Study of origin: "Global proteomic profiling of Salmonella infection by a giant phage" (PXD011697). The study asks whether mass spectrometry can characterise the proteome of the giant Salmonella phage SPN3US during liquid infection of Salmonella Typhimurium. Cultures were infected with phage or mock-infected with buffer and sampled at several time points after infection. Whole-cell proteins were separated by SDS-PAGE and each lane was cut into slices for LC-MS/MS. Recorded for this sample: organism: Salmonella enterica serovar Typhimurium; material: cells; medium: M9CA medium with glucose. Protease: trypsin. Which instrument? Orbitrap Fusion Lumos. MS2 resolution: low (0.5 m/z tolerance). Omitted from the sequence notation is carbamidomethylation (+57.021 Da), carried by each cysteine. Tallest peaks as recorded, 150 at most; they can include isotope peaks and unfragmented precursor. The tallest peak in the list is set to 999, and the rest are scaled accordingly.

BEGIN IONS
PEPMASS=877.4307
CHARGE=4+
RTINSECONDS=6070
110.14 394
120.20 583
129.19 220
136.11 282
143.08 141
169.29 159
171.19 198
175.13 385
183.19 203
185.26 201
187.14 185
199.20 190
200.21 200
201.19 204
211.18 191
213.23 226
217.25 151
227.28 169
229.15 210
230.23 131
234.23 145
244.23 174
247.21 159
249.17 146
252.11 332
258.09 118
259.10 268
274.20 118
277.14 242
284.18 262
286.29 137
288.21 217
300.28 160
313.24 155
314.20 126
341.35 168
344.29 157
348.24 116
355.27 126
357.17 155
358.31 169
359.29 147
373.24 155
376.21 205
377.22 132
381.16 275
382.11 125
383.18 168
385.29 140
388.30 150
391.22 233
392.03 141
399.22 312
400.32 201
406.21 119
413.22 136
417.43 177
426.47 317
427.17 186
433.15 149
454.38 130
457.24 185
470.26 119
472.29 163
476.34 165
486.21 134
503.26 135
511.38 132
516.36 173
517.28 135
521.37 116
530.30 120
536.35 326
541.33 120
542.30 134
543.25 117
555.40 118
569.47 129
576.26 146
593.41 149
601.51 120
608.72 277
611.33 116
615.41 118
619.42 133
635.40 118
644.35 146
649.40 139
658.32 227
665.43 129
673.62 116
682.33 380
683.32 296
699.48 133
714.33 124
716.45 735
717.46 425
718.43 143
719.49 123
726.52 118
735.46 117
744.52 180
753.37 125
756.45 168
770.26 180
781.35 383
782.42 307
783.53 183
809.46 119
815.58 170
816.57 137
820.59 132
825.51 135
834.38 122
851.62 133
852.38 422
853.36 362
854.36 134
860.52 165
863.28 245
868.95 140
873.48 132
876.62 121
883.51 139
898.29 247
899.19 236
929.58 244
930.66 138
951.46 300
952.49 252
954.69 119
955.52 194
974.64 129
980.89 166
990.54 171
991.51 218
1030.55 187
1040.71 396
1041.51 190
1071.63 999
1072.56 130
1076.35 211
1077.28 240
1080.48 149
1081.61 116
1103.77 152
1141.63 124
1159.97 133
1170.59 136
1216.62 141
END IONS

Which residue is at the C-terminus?
Arginine (R)

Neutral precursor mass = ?
3505.694 Da, the result of (m/z minus 1.00728) times 4.

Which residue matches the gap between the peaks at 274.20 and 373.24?
They sit 99.04 apart, and that matches valine (V) (residue mass 99.07).

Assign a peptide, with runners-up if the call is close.
HNFPDAVAVEM[+15.9949]EATAIAHVCHNFNVPFVVVR (prob. 99%)

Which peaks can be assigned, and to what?
y6 716.45
imm(F) 120.20
y6 13C 717.46
b8 852.38
y18^2+ 1040.71
imm(H) 110.14
y1 175.13
b7 781.35
b6 682.33
b2 252.11
b3 399.22
b9 951.46
b3-H2O 381.16
y8 929.58
y7 815.58
y4 472.29
y3 373.24
b10 1080.48
y8 13C 930.66
y5 619.42
y3-H2O 355.27
b8-H2O 834.38
y16^2+ 954.69
y2 274.20
b5 611.33
b10 13C 1081.61

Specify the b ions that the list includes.
b2, b3, b5, b6, b7, b8, b9 and b10.

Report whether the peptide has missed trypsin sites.
None.

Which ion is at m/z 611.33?
m/z 611.33 is identified as b5, representing the first 5 residues (HNFPD), charge 1+.

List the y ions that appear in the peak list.
y1, y2, y3, y4, y5, y6, y7, y8, y16 and y18.